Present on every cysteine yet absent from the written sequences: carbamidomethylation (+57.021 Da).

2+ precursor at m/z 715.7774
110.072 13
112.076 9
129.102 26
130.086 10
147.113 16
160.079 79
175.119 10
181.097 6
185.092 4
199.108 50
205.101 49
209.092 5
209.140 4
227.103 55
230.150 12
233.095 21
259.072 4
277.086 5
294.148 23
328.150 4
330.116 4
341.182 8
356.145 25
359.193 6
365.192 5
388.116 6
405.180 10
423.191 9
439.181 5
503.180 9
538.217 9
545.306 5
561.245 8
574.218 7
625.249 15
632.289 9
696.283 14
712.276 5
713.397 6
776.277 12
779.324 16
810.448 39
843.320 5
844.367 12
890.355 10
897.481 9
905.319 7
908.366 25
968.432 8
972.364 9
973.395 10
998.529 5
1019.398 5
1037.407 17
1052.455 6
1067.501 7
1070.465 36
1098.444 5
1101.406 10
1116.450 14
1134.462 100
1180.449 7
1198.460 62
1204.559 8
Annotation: 147.113 is y_1, 294.148 is y_2, 423.191 is y_3, 538.217 is y_4, 625.249 is y_5, 696.283 is y_6, 843.320 is y_7, 972.364 is y_8, 1101.406 is y_9, 1198.460 is y_10, 233.095 is b_2, 129.102 is y_1-H2O, 130.086 is y_1-NH3, 230.150 is y_2-CH4SO, 359.193 is y_3-CH4SO, 405.180 is y_3-H2O, 632.289 is y_6-CH4SO, 779.324 is y_7-CH4SO, 908.366 is y_8-CH4SO, 1037.407 is y_9-CH4SO, 1134.462 is y_10-CH4SO, 1180.449 is y_10-H2O, 205.101 is a_2, 328.150 is TPE internal, 356.145 is PEE internal, 503.180 is PEEM(ox) internal, 574.218 is PEEM(ox)A internal
Sequences that fit:
1. MTPEEM(ox)ASDEM(ox)K (0.99)
Modifications: oxidation on M6 and oxidation on M11 | Share of listed intensity explained: 52% | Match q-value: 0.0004 | Neutral mass: 1429.540 Da

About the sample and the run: The study covers Spodoptera frugiperda and Trichoplusia ni. Sample conditions: strain: Sf21; material: cells; extract: tryptic peptides, high pH reversed-phase prefractionated; method: MaxQuant Andromeda peak list, HCD FTMS. Digested with trypsin. Fragments with a clear isotope pattern were recalculated as singly charged ions.